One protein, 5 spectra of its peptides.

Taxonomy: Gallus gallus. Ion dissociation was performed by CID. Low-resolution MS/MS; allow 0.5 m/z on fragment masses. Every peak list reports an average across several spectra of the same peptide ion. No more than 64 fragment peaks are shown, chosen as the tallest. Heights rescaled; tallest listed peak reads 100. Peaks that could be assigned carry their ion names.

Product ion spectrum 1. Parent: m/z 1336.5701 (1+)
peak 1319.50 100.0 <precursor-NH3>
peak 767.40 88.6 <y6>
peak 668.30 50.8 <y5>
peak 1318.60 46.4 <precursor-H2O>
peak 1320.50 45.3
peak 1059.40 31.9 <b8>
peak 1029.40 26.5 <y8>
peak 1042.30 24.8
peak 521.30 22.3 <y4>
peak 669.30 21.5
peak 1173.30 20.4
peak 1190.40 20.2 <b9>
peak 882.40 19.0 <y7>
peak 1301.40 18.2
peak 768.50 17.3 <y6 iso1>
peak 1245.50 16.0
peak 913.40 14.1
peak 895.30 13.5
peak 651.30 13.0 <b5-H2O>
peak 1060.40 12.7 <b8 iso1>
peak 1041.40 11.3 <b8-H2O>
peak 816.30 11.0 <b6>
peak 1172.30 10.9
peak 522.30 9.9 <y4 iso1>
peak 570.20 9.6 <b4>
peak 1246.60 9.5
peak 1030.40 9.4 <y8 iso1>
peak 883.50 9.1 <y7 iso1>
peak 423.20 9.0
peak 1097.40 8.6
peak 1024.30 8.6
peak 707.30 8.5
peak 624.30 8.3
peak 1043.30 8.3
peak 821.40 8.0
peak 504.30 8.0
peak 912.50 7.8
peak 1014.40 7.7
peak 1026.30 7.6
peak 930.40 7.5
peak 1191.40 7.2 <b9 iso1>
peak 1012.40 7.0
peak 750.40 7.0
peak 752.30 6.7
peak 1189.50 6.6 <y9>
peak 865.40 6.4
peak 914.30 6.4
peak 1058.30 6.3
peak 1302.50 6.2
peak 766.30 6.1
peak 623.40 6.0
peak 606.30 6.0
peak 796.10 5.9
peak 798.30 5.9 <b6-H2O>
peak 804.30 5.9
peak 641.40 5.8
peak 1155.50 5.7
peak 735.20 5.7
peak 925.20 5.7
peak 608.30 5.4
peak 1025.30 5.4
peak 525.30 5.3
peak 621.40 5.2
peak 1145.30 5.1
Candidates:
* FC[Carbamidomethyl]FDVFNEMK | very high

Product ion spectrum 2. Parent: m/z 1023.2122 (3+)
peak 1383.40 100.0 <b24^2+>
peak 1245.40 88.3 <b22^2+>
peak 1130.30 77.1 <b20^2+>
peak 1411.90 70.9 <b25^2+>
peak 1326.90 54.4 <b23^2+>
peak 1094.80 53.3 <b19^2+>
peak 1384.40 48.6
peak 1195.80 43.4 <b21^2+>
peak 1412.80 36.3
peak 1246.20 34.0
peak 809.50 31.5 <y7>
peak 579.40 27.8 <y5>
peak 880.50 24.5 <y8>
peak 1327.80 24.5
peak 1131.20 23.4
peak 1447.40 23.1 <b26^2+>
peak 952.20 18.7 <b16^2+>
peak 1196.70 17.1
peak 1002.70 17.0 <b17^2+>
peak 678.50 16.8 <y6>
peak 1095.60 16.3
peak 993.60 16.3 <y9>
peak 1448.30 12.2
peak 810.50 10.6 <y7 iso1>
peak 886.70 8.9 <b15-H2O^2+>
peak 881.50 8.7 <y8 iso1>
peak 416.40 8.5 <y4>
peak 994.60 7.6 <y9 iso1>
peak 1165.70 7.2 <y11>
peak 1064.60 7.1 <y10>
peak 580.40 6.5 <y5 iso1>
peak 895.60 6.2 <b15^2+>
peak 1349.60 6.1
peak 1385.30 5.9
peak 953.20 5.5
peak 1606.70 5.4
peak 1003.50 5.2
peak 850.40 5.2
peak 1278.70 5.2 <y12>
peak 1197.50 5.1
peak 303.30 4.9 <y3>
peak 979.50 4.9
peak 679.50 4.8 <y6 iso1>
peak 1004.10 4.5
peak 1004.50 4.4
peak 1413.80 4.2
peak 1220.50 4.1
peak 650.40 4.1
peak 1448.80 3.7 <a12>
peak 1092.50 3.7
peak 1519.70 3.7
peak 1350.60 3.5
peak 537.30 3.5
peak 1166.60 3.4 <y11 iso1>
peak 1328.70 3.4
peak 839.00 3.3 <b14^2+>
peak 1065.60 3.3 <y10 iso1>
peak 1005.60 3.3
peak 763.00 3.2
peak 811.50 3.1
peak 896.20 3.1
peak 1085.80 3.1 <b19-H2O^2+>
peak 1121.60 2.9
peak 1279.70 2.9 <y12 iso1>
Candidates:
* VHHVNENILYC[Carbamidomethyl]PLSILTALAMVYLGAR | very high

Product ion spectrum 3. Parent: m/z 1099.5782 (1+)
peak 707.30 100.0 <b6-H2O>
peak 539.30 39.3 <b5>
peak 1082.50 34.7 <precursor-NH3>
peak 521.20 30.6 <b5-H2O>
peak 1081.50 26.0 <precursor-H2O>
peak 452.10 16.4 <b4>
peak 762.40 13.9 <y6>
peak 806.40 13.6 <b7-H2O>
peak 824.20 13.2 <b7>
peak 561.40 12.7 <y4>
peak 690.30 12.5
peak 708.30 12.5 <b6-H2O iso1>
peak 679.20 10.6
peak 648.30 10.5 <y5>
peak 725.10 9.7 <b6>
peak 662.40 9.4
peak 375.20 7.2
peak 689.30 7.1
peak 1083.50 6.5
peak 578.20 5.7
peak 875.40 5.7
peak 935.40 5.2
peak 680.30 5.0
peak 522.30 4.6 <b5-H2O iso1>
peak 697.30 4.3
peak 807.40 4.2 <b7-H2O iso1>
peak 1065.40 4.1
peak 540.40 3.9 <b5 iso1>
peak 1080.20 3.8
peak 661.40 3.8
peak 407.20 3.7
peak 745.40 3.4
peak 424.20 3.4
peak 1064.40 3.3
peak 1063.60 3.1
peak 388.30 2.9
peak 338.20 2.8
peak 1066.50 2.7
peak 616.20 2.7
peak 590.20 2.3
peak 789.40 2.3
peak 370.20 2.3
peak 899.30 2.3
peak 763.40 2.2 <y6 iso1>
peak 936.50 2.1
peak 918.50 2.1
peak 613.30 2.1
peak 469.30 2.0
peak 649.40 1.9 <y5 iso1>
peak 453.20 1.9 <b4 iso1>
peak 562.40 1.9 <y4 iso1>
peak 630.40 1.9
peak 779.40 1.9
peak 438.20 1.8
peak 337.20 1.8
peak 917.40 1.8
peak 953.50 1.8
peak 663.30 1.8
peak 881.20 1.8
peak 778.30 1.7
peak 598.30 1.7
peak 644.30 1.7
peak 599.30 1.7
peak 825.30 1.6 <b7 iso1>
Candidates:
* Q[Gln->pyro-Glu]LINSWVEK | very high

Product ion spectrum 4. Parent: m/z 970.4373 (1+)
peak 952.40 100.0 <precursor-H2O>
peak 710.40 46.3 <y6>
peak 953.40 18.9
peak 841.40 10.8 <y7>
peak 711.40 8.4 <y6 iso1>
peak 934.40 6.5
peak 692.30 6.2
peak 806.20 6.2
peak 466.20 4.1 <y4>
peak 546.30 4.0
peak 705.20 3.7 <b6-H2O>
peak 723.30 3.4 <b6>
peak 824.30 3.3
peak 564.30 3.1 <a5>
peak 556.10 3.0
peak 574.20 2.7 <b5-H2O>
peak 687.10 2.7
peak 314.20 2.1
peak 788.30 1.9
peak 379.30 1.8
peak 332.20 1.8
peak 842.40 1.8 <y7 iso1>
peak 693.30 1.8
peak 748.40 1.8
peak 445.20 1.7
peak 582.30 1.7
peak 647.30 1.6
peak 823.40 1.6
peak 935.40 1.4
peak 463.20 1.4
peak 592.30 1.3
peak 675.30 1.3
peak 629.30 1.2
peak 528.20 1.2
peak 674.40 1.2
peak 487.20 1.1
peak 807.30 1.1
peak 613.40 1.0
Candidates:
* EMPFSMTK | very high

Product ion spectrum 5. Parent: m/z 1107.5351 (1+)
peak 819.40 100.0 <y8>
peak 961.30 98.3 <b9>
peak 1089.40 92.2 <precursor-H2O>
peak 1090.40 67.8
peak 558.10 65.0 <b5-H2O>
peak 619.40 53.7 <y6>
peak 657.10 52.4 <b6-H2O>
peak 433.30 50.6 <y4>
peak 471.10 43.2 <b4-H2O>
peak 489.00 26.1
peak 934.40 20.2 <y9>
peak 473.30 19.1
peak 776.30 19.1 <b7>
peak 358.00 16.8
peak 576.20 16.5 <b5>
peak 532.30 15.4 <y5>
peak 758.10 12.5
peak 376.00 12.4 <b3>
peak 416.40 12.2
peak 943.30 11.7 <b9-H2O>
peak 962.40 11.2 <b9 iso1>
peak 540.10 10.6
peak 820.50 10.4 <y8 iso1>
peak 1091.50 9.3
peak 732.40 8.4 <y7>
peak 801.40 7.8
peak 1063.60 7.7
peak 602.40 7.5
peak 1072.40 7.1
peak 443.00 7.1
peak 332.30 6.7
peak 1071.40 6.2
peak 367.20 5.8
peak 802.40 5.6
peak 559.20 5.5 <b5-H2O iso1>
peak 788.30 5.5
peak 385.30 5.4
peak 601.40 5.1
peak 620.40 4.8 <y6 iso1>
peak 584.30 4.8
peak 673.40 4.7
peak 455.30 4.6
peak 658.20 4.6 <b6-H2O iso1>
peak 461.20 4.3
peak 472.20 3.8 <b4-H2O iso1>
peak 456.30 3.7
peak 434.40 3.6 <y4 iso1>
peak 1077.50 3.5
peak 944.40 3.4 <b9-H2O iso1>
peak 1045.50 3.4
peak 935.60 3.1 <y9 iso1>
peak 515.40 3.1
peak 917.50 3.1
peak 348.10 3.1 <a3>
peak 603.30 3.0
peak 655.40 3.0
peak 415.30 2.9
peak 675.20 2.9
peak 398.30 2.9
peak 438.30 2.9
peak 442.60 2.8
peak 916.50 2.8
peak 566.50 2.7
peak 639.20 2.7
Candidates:
* [Acetyl]-MDSISVTNAK | very high

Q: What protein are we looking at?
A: Ovalbumin-related protein Y (SERPINB14B, P01014).

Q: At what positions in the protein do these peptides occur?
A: MDSISVTNAK (1-10), FCFDVFNEMK (11-20), VHHVNENILYCPLSILTALAMVYLGAR (21-47), QLINSWVEK (144-152), EMPFSMTK (196-203).

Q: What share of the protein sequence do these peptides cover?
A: 64/388 residues (16%).